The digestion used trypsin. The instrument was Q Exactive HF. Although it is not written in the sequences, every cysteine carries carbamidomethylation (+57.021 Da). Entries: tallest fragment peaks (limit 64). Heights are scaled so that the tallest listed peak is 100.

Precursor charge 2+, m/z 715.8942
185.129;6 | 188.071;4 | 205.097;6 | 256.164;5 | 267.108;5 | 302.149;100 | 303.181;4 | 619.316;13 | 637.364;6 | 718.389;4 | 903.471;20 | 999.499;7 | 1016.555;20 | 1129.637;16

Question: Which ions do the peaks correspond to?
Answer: 205.10: y1 | 256.16: int(VGV) | 267.11: b2 | 302.15: y2 | 619.32: b6 | 718.39: b7 | 903.47: b9 | 1016.56: b10 | 1129.64: b11

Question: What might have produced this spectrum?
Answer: HEPVGVVGQIIPW
How sure: 0.99

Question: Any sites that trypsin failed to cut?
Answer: None were missed.

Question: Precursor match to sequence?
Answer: The mass error is +1.4 ppm, as the calculated m/z is 715.8932.

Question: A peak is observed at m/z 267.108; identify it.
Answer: What appears at m/z 267.108 is b2, namely the first 2 residues (HE), charge 1+.

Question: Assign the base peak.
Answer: mz=302.149; ion=y2; description=the last 2 residues (PW), charge 1+